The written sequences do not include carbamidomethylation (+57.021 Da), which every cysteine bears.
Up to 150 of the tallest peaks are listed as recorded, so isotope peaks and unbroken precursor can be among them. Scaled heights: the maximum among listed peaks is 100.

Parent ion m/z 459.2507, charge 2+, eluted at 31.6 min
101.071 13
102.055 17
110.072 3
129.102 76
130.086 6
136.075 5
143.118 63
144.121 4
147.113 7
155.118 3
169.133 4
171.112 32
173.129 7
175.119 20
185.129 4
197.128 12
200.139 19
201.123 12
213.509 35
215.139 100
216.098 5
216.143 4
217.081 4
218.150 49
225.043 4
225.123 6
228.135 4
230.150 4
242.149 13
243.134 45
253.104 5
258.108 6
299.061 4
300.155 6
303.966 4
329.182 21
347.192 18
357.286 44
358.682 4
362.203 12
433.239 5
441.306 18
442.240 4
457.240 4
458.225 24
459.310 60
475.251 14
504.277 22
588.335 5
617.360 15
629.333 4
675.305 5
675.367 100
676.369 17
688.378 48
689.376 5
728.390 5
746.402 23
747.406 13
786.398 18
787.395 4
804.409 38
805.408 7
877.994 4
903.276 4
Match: LESLQEAK
Confidence: 0.99
Next best: none found
Mods: none
Precursor error: +0.3 ppm
Share of listed intensity explained: 55%
Observed mass: 916.487 Da
Residues the ladder does not order: none
Fragment assignments: 101.071 = immonium Q | 102.055 = immonium E | 129.102 = y1-H2O | 130.086 = y1-NH3 | 147.113 = y1 | 200.139 = y2-H2O | 201.123 = y2-NH3 | 215.139 = a2 | 216.143 = a2 isotope | 217.081 = int. ES | 218.150 = y2 | 225.123 = b2-H2O | 242.149 = int. LQ | 243.134 = b2 | 258.108 = int. QE | 329.182 = y3-H2O | 347.192 = y3 | 457.240 = y4-H2O | 458.225 = int. ESLQ | 475.251 = y4 | 588.335 = y5 | 675.367 = y6 | 676.369 = y6 isotope | 786.398 = y7-H2O | 787.395 = y7-H2O isotope | 804.409 = y7 | 805.408 = y7 isotope

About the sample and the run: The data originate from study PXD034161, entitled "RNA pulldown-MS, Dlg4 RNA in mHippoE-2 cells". Derived from Mus musculus. The study seeks RNA-binding proteins that prefer m6A-modified RNA, using a biotinylated RNA bait from a known m6A site in the Dlg4 (PSD-95) mRNA 3'-UTR. Lysates of a mouse hippocampal cell line were pulled down with m6A-RNA, unmodified A-RNA or no RNA, and the eluates were compared by proteomics. The sample: strain: mHippoE-2; material: hippocampal cell line lysate; extract: RNA pulldown, streptavidin-agarose, biotin elution. For digestion, trypsin was used. Which instrument? Q Exactive HF.